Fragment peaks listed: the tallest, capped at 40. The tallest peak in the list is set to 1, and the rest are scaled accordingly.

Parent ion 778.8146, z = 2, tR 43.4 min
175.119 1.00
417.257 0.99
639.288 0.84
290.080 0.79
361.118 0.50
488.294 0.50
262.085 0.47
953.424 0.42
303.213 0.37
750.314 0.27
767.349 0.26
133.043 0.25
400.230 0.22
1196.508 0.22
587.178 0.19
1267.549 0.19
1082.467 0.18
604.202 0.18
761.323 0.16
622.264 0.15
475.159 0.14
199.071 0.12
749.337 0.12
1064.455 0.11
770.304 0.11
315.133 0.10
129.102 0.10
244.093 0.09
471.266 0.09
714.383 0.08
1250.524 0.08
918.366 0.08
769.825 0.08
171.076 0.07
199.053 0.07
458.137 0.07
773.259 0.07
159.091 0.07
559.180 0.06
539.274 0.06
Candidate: C(+57.02)EANEWQC(+47.98)ANKR - 90%
Modifications: carbamidomethylation on C1 and trioxidation on C8 | Intensity explained: 89% | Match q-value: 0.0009 | Stretches of unproven order: C1-E2
Peak identities: y1 175.119; y3 417.257; y5 639.288; b2 290.080; b3 361.118; y4 488.294; a2 262.085; y7 953.424; y2 303.213; y6-NH3 750.314; y6 767.349; a1 133.043; y3-NH3 400.230; y9 1196.508; b5-NH3 587.178; y10 1267.549; y8 1082.467; b5 604.202; y5-NH3 622.264; b4 475.159; y8-H2O 1064.455; parent-NH3 2+ 770.304; NE internal 244.093; y4-NH3 471.266; y10-NH3 1250.524; b4-NH3 458.137; b6-NH3 773.259; Imm-W 159.091

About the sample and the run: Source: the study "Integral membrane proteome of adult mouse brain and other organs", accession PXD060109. Sample species: Mus musculus. Experimental condition: genotype: wild type; material: kidney; extract: integral membrane fraction (carbonate-extracted); time: adult. Digestion was done with trypsin.